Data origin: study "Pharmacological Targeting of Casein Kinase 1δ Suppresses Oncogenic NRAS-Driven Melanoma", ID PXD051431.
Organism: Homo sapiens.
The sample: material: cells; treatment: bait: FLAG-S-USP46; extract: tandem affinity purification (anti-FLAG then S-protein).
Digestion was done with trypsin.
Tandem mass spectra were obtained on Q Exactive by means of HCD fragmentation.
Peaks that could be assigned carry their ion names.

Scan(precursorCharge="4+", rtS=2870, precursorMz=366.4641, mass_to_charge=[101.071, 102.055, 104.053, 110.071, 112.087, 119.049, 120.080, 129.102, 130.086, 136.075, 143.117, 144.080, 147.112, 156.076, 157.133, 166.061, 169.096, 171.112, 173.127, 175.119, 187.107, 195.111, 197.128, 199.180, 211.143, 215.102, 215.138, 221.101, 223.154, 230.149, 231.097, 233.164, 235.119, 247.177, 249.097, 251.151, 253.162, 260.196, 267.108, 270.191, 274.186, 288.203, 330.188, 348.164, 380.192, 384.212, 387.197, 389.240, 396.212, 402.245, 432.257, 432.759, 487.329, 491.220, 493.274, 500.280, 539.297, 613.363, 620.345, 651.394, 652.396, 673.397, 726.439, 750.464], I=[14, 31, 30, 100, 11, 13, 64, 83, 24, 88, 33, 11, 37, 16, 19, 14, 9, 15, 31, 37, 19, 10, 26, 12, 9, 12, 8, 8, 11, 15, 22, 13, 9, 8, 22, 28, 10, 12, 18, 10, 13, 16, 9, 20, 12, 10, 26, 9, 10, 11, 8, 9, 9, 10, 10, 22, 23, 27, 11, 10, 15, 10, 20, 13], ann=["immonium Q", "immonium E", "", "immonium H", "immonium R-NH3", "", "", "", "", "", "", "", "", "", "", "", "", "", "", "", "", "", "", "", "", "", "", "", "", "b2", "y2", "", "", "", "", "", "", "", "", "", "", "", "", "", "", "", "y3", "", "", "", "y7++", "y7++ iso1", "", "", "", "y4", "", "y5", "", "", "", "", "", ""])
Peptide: KTQLEHILLRPD 98%
Modified residues: none; Elemental formula: C65H111N19O19; Calculated monoisotopic mass: 1461.8304 Da; Error: -2.1 ppm; Share of listed intensity explained: 22%; Backbone bonds with an ion: 6 of 11; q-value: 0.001; Measured neutral mass: 1461.827 Da; Order taken from the database: K1-T2, Q3-E5, H6-I7, P11-D12